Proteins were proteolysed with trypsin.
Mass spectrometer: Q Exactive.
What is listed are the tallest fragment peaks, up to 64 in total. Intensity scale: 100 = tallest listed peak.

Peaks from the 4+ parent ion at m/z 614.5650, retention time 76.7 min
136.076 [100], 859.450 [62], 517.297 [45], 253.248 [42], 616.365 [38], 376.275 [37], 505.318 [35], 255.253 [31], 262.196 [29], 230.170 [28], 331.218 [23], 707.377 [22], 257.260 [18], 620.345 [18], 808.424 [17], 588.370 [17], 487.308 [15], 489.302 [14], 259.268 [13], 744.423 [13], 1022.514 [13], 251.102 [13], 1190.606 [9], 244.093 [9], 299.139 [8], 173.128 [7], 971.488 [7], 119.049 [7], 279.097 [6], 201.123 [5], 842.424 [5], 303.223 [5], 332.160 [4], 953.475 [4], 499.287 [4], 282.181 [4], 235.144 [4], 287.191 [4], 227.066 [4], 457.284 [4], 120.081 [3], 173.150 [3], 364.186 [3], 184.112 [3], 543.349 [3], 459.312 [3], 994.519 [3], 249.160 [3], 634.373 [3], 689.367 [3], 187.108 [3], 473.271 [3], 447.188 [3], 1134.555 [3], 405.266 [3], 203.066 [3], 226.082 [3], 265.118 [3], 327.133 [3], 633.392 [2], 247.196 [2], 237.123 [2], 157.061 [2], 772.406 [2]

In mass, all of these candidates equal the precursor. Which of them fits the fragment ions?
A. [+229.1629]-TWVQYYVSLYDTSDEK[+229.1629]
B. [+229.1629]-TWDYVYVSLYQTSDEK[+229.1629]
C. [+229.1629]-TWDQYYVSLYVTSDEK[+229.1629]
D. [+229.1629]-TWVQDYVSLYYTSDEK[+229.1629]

Result: D, [+229.1629]-TWVQDYVSLYYTSDEK[+229.1629]. Series b and y, matched ions: 9 for A, 7 for B, 7 for C and 13 for D.

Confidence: confident, 99%
Marked peaks: Y immonium 136.076, internal-SL-CO 173.128, internal-VS 187.108, internal-SL 201.123, internal-SD 203.066, intact tag 230.170, internal-YT-CO 237.123, internal-QD 244.093, internal-DY-CO 251.102, internal-YT 265.118, internal-DY 279.097, internal-YY-CO 299.139, a1 303.223, internal-YY 327.133, b1 331.218, internal-SLY 364.186, y1 376.275, y2-H2O 487.308, a2 489.302, b2-H2O 499.287, y2 505.318, b2 517.297, a3 588.370, b3 616.365, y3 620.345, y4-H2O 689.367, y4 707.377, b4 744.423, y5 808.424, b5-NH3 842.424, b5 859.450, y6-H2O 953.475, y6 971.488, a6 994.519, b6 1022.514, y7 1134.555, b8-H2O 1190.606